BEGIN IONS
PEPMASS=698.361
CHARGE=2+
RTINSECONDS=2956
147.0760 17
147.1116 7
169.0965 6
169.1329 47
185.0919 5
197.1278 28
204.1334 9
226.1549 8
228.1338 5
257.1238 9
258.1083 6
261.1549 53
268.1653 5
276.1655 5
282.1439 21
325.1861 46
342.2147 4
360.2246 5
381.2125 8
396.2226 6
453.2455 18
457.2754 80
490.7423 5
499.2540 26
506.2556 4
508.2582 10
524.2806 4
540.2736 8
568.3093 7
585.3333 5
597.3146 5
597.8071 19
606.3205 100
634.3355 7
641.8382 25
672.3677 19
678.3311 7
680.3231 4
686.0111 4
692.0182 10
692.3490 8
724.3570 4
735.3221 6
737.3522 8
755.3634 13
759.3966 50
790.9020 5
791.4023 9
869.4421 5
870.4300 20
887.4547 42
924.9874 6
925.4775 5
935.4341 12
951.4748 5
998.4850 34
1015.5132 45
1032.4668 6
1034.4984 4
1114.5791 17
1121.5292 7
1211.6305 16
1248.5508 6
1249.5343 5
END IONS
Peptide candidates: {"[Acetyl]-AAPVQQSSQPVGGK": "near certain, 99%"}
Modifications: acetylation on the N-terminus; Calculated mass: 1394.7154 Da; Residues whose order the peaks leave open: none
Fragment annotation: 147.11 -> y(1); 169.10 -> int. AP; 169.13 -> int. PV-CO; 185.09 -> b(2); 197.13 -> int. PV; 204.13 -> y(2); 228.13 -> int. VQ; 257.12 -> int. QQ; 261.15 -> y(3); 268.17 -> int. APV; 282.14 -> b(3); 325.19 -> int. PVQ; 342.21 -> y(4)-H2O; 360.22 -> y(4); 381.21 -> b(4); 396.22 -> int. APVQ; 453.25 -> int. PVQQ; 457.28 -> y(5); 499.25 -> y(10)-H2O^2+; 508.26 -> y(10)^2+; 540.27 -> int. PVQQS; 568.31 -> y(6)-NH3; 585.33 -> y(6); 597.31 -> y(12)-H2O^2+; 597.81 -> y(12)-NH3^2+; 606.32 -> y(12)^2+; 641.84 -> y(13)^2+; 672.37 -> y(7); 724.36 -> b(7); 759.40 -> y(8); 869.44 -> y(9)-H2O; 870.43 -> y(9)-NH3; 887.45 -> y(9); 998.49 -> y(10)-NH3; 1015.51 -> y(10); 1114.58 -> y(11); 1211.63 -> y(12)

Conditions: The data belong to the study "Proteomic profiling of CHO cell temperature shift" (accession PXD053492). Organism: Cricetulus griseus. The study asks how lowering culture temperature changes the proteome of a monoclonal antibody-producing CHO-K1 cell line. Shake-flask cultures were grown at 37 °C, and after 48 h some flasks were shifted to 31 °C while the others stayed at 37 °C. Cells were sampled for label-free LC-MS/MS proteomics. Experimental condition: strain: CHO-K1 (monoclonal antibody producing); material: cells; medium: SFM-II; treatment: temperature shift to 31 °C. The digesting enzyme was trypsin. Spectra from Orbitrap Eclipse, fragmentation method HCD.